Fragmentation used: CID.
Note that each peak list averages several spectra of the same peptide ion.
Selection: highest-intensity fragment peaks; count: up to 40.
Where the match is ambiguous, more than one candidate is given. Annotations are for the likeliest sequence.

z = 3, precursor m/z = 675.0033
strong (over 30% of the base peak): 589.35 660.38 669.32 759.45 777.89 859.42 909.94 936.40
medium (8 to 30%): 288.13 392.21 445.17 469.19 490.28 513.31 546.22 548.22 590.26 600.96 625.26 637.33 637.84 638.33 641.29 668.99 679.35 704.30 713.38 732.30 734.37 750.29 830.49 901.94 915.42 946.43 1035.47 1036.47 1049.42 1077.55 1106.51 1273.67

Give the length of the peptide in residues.
It contains 19 residues.

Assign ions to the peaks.
y4 490.28, y5 589.35, y6 660.38, y7 759.45, y8 830.49, y10 1077.55, y12 1273.67, y12^2 637.33, y14^2 734.37, y15^2 777.89, y16^2 859.42, y17^2 909.94, b9 946.43, b3-H2O 288.13, b7-H2O 732.30, parent-H2O^3 668.99, parent-NH3^3 669.32, int(YSGH) 445.17

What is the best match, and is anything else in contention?
  GFTYSGHPVSC(+57.02)AVAVETLK, probability 99%

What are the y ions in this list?
y4, y5, y6, y7, y8, y10, y12, y14, y15, y16 and y17.

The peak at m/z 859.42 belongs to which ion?
For m/z 859.42, the assignment is y16^2: the last 16 residues (YSGHPVSCAVAVETLK), charge 2+.